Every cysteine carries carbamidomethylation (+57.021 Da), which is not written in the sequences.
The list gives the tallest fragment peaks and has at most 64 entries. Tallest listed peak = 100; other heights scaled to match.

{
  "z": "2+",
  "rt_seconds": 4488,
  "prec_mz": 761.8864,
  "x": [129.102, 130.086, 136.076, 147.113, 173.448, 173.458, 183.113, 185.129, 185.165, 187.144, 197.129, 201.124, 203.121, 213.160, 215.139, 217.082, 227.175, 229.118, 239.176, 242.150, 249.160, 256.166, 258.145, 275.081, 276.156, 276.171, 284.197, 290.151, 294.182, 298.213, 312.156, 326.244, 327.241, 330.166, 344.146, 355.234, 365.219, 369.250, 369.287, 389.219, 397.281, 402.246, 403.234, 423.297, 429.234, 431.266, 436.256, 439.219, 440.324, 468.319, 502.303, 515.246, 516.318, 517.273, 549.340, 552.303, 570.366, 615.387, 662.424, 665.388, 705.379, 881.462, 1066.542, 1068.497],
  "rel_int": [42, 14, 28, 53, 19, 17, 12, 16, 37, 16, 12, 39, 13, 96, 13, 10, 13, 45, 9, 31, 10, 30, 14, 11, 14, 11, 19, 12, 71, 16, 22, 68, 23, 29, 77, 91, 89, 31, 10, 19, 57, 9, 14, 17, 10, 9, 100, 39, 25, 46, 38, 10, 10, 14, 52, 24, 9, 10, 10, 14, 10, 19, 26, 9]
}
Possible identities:
#1 IDDLGQSEIIYEK (99%)
Formula: C67H107N15O25 | Calculated monoisotopic mass: 1521.7563 Da | Explained intensity: 28% | Cleavages seen: 9 of 12 | Protein's organism: Fusobacterium nucleatum | Observed mass: 1521.758 Da | Order not shown by the fragments: I1-D2, G5-Q6, S7-E8
Matched peaks:
ion	m/z
y_1-H2O+	129.102
y_1-NH3+	130.086
imm(Y)	136.076
y_1+	147.113
a_2+	201.124
b_2+	229.118
y_2-H2O+	258.145
y_2+	276.156
internal SEI-H2O	312.156
internal SEI	330.166
b_3+	344.146
y_3+	439.219
y_4+	552.303
y_5+	665.388
y_7+	881.462
y_9+	1066.542

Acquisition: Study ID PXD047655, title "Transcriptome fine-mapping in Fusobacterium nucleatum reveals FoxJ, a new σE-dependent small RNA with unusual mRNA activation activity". The material is from Fusobacterium nucleatum subsp. nucleatum ATCC 23726. Conditions of this sample: strain: ATCC 23726; material: cells; genome: NZ_CP028109.1. The protease here was trypsin. For these measurements the instrument was Orbitrap Fusion and fragmentation was done by HCD.